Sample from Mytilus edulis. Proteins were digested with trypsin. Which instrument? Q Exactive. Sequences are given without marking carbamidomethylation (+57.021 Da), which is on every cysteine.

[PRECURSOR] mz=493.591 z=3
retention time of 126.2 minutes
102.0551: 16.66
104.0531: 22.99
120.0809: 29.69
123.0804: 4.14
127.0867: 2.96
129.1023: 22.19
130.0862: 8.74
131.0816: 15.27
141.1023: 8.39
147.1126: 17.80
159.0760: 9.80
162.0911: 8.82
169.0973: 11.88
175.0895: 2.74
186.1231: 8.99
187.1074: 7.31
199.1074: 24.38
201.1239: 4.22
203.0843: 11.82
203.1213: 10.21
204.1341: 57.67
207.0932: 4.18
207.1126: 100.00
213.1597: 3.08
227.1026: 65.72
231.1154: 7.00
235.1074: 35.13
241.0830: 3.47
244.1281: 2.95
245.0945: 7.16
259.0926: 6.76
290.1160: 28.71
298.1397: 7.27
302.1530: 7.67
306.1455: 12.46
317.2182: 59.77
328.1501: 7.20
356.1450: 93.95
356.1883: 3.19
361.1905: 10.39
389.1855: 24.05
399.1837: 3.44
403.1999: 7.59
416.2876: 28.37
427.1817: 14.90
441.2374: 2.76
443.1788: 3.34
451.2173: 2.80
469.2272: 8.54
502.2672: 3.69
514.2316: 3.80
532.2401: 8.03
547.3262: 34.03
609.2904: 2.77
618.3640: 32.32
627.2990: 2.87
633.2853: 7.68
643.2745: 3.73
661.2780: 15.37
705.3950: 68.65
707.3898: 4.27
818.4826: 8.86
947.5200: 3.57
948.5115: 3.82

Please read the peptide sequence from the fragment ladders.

Precursor m/z 493.591, charge 3+, neutral mass 1477.751 Da.

y ions in order from the C-terminus, measured from water plus a proton (19.018):
y1 147.1126: +128.0948 = K
y2 204.1341: +57.0215 = G
y3 317.2182: +113.0841 = L/I
y4 416.2876: +99.0694 = V
y5 547.3262: +131.0386 = M
y6 618.3640: +71.0378 = A
y7 705.3950: +87.0310 = S
y8 818.4826: +113.0876 = L/I
y9 947.5200: +129.0374 = E
Step from the final y ion to the whole peptide (MH+): 531.24 = a stretch of undetermined residues

b series, read from the N-terminus, beginning at a proton (1.007):
b2 235.1074: +234.1001 = a gap that may be A + Y, or F + S, or H + P (this step gives no order)
b3 306.1455: +71.0381 = A
b4 403.1999: +97.0544 = P
b5 532.2401: +129.0402 = E
b6 661.2780: +129.0379 = E

So far the sequence reads <234.1001>APEELSAMVLGK, with masses in place of the unread parts. L = Leu or Ile.

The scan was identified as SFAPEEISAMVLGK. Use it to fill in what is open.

- SF: calculated 234.100, observed 234.1001
The peptide's calculated mass is 1477.749 Da.

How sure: 0.99
Labelled peaks: 102.0551 -> immonium E; 104.0531 -> immonium M; 120.0809 -> immonium F; 129.1023 -> y1-H2O; 130.0862 -> y1-NH3; 131.0816 -> SA-CO internal; 141.1023 -> AP-CO internal; 147.1126 -> y1; 159.0760 -> SA internal; 169.0973 -> AP internal; 175.0895 -> AM-CO internal; 186.1231 -> y2-H2O; 187.1074 -> y2-NH3; 199.1074 -> PE-CO internal; 201.1239 -> IS internal; 203.0843 -> AM internal; 203.1213 -> MV-CO internal; 204.1341 -> y2; 207.1126 -> a2; 213.1597 -> VL internal; 227.1026 -> PE internal; 231.1154 -> MV internal; 235.1074 -> b2; 241.0830 -> EE-H2O internal; 259.0926 -> EE internal; 290.1160 -> SAM internal; 298.1397 -> APE internal; 302.1530 -> AMV internal; 306.1455 -> b3; 317.2182 -> y3; 356.1450 -> PEE internal; 389.1855 -> SAMV internal; 403.1999 -> b4; 416.2876 -> y4; 427.1817 -> APEE internal; 469.2272 -> PEEI internal; 514.2316 -> b5-H2O; 532.2401 -> b5; 547.3262 -> y5; 618.3640 -> y6; 627.2990 -> PEEISA internal; 633.2853 -> a6; 643.2745 -> b6-H2O; 661.2780 -> b6; 705.3950 -> y7; 818.4826 -> y8; 947.5200 -> y9